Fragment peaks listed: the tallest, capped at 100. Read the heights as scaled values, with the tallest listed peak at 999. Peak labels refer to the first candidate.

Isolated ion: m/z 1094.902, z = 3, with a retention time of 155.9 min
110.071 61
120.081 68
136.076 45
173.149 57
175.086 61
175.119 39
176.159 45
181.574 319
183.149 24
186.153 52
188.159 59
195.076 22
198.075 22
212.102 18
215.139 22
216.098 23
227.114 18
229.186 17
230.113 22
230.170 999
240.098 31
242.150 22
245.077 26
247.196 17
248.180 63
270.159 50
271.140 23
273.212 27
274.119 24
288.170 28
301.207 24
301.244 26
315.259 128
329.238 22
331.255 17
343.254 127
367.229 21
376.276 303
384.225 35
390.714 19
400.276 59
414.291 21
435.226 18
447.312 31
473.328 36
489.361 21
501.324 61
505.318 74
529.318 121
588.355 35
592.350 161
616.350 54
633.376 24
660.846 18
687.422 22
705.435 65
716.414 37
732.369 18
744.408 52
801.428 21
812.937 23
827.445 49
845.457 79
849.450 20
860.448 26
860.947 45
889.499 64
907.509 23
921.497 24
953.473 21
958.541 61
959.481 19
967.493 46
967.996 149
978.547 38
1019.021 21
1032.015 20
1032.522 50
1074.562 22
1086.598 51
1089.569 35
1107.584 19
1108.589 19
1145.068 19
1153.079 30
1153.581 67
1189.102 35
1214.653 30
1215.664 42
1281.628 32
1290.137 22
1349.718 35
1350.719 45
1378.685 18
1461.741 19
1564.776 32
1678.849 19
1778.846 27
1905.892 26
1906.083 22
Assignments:
120.081  immonium F
230.170  whole tag
315.259  a1
343.254  b1
376.276  y1
400.276  b2
501.324  a3
505.318  y2
529.318  b3
588.355  a4
592.350  y3
616.350  b4
687.422  y4-H2O
705.435  y4
716.414  a5
744.408  b5
827.445  b6-H2O
845.457  b6
860.448  b13++
860.947  b13++ isotope
889.499  y5-H2O
907.509  y5
958.541  b7
967.493  b15++
978.547  y6
1032.015  b16++
1086.598  b8
1089.569  y7-H2O
1107.584  y7
1108.589  y7 isotope
1153.079  b18++
1153.581  b18++ isotope
1214.653  b9
1215.664  b9 isotope
1349.718  y9
1350.719  y9 isotope
1678.849  y12
Suggested sequence: (tmt)-LGESQTLQQFSRDVDEIEAW(ox)ISEK(tmt), favoured
Neutral mass: 3281.684 Da

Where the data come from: The sample was prepared from Mus musculus. Sample details: strain: C57BL/6J background; material: hippocampus; time: postnatal day 20; extract: total proteome (phospho-enrichment flow-through), high-pH reversed-phase fraction; tmt mix: 5 control and 5 Ndr1/2 double knockout hippocampi; fraction: high-pH fraction 4. Proteolytic enzyme: trypsin. MS/MS on Orbitrap Eclipse, fragmentation by HCD.